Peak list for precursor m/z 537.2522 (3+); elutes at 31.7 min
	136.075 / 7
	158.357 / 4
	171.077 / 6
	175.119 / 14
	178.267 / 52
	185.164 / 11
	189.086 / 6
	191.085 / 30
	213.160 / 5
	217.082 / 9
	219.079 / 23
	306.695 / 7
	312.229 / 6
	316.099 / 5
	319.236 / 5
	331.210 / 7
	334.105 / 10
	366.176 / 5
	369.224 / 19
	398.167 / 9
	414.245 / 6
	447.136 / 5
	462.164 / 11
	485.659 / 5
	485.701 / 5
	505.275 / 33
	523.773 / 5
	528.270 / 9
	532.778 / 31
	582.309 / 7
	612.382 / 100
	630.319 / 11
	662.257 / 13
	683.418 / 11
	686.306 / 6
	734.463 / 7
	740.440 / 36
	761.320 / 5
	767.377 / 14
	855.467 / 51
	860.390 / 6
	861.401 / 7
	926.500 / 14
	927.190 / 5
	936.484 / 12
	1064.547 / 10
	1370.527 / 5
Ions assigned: y1 175.119; a2 189.086; b2 217.082; y4 414.245; b4 447.136; y10-H2O^2 523.773; y10^2 532.778; y11^2 582.309; y6 630.319; y7 767.377; y10 1064.547
Possible identities: {"TDDDVPSLHSEPAAR": "99%"}
Mods: none; Formula: C66H104N20O27; Precursor mass error: -2.0 ppm; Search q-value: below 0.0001; Protein: Metabotropic glutamate receptor 5 (GRM5, A0A096MW30); Residues whose order the peaks leave open: T1-D2, P6-L8, S10-E11, P12-A14
Looks chimeric with: M[+15.9949]ADGAPLAGVR (2+, m/z 537.27): b2 219.079; y3 331.210; b3 334.105; b5 462.164; y6 612.382; y7 683.418; y8 740.440; y9 855.467; y10 926.500

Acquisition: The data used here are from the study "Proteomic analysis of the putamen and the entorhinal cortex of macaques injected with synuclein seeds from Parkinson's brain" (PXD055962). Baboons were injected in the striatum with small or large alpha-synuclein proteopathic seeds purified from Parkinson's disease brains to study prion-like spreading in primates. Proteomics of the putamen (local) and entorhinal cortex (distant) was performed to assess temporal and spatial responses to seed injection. Recorded for this sample: organism: Papio (baboon). Proteins were cut into peptides with trypsin. The mass spectrometer used was Orbitrap Fusion Lumos, with HCD as the fragmentation method.